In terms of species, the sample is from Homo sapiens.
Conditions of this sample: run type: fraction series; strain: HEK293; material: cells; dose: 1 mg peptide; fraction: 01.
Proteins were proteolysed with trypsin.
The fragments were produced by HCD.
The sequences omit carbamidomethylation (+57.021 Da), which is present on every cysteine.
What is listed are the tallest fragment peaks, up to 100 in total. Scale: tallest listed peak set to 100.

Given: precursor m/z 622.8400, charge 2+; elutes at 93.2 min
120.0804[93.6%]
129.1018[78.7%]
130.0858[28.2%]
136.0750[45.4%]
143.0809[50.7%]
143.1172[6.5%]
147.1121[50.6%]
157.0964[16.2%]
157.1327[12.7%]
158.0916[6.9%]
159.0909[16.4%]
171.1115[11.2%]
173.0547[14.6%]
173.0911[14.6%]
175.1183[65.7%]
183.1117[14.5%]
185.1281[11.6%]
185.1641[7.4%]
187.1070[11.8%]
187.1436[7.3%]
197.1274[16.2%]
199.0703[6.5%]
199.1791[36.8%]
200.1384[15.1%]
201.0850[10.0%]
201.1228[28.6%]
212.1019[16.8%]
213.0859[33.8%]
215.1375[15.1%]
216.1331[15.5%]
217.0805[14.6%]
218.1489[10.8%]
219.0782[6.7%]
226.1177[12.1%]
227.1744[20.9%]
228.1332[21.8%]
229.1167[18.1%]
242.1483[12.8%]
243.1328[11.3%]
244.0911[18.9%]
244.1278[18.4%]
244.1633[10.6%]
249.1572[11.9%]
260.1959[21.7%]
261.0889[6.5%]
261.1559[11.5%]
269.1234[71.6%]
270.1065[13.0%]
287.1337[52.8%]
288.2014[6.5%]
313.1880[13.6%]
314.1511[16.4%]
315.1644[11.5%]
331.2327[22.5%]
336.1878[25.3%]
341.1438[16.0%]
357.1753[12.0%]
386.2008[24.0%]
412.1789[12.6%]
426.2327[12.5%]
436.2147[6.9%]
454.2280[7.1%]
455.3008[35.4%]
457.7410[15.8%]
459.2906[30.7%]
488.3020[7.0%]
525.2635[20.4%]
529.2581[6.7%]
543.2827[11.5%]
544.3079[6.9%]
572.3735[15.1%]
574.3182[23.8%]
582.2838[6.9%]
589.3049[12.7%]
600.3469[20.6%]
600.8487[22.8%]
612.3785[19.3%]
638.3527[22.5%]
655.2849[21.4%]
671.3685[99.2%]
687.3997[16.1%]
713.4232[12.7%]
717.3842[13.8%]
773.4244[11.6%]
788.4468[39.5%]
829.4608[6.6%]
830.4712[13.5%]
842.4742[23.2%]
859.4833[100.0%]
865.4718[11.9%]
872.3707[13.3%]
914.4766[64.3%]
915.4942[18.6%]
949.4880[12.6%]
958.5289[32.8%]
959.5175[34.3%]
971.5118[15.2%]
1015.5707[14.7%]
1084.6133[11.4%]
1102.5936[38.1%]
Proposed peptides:
#1 [+43.0058]-VSGVATDIQALK | 0.99
Mods: carbamylation on the N-terminus | Elemental formula: C53H93N15O19 | Calculated mass: 1243.6772 Da | Species: Homo sapiens | Neutral mass: 1243.665 Da | Stretches of unproven order: none
Peak labels:
129.1018: y(1)-H2O
130.0858: y(1)-NH3
143.0809: b(1)
147.1121: y(1)
212.1019: b(2)-H2O
226.1177: int(SGV-H2O)
228.1332: int(GVA)
244.1278: int(SGV)
260.1959: y(2)
269.1234: b(3)-H2O
287.1337: b(3)
313.1880: int(IQA)
315.1644: int(SGVA)
331.2327: y(3)
357.1753: int(DIQ)
386.2008: b(4)
459.2906: y(4)
572.3735: y(5)
687.3997: y(6)
788.4468: y(7)
859.4833: y(8)
1015.5707: y(10)